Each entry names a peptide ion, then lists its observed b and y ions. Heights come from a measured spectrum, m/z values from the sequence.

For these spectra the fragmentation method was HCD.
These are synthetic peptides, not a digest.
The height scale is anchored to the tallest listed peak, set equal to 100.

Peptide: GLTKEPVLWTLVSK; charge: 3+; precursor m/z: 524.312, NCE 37
BEGIN PEAKS
[147.113, 21] [y1]
[171.113, 20] [b2]
[234.145, 100] [y2]
[265.153, 1] [b5(2+)]
[274.176, 1] [y5(2+)]
[313.679, 11] [b6(2+)]
[333.213, 68] [y3]
[400.255, 17] [b4]
[446.297, 46] [y4]
[521.818, 1] [y9(2+)]
[529.298, 82] [b5]
[547.345, 100] [y5]
[626.351, 51] [b6]
[650.387, 3] [y11(2+)]
[669.395, 2] [b12(2+)]
[725.419, 68] [b7]
[733.424, 78] [y6]
[838.503, 22] [b8]
[846.508, 26] [y7]
[945.577, 1] [y8]
[1024.583, 3] [b9]
[1042.630, 7] [y9]
[1171.672, 2] [y10]
END PEAKS

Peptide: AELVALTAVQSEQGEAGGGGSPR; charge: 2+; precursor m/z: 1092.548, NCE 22
BEGIN PEAKS
[175.119, 3] [y1]
[201.087, 3] [b2]
[272.172, 58] [y2]
[314.171, 17] [b3]
[359.204, 13] [y3]
[413.239, 18] [b4]
[416.225, 14] [y4]
[473.247, 16] [y5]
[484.277, 32] [b5]
[530.268, 20] [y6]
[587.290, 60] [y7]
[597.361, 41] [b6]
[658.327, 55] [y8]
[698.408, 33] [b7]
[769.445, 52] [b8]
[787.369, 16] [y9]
[794.372, 2] [y17(2+)]
[844.391, 69] [y10]
[850.914, 9] [y18(2+)]
[868.514, 79] [b9]
[886.432, 10] [y19(2+)]
[935.966, 5] [y20(2+)]
[972.449, 42] [y11]
[992.508, 5] [y21(2+)]
[996.572, 35] [b10]
[1101.492, 34] [y12]
[1188.524, 100] [y13]
[1212.647, 7] [b12]
[1316.583, 98] [y14]
[1340.706, 26] [b13]
[1397.727, 8] [b14]
[1415.651, 73] [y15]
[1486.688, 47] [y16]
[1526.770, 21] [b15]
[1587.736, 44] [y17]
[1597.807, 18] [b16]
[1654.828, 6] [b17]
[1700.820, 15] [y18]
[1711.850, 5] [b18]
[1768.871, 4] [b19]
[1771.857, 11] [y19]
[1825.893, 3] [b20]
[1912.925, 12] [b21]
END PEAKS

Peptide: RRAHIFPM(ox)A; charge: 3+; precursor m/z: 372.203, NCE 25
BEGIN PEAKS
[157.108, 1] [b2(2+)]
[237.090, 1] [y2]
[261.156, 6] [b4(2+)]
[317.698, 7] [b5(2+)]
[334.143, 2] [y3]
[391.233, 100] [b6(2+)]
[439.759, 4] [b7(2+)]
[481.212, 1] [y4]
[513.277, 11] [b8(2+)]
[521.306, 1] [b4]
[634.390, 1] [b5]
END PEAKS

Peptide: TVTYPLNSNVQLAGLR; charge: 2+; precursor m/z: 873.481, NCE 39
BEGIN PEAKS
[175.119, 74] [y1]
[201.123, 100] [b2]
[288.203, 12] [y2]
[302.171, 35] [b3]
[345.224, 14] [y3]
[416.262, 20] [y4]
[529.346, 11] [y5]
[657.404, 21] [y6]
[756.473, 11] [y7]
[870.516, 13] [y8]
[957.548, 21] [y9]
[1071.591, 45] [y10]
[1184.675, 17] [y11]
[1281.727, 81] [y12]
END PEAKS

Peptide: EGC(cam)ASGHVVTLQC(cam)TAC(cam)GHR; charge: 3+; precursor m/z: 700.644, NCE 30
BEGIN PEAKS
[175.119, 21] [y1]
[347.102, 12] [b3]
[369.199, 10] [y3]
[431.176, 8] [y7(2+)]
[529.230, 31] [y4]
[600.267, 41] [y5]
[798.320, 7] [b8]
[841.896, 8] [y15(2+)]
[861.345, 100] [y7]
[877.415, 8] [y16(2+)]
[897.388, 8] [b9]
[957.430, 7] [y17(2+)]
[989.404, 53] [y8]
[998.436, 8] [b10]
[1203.536, 11] [y10]
END PEAKS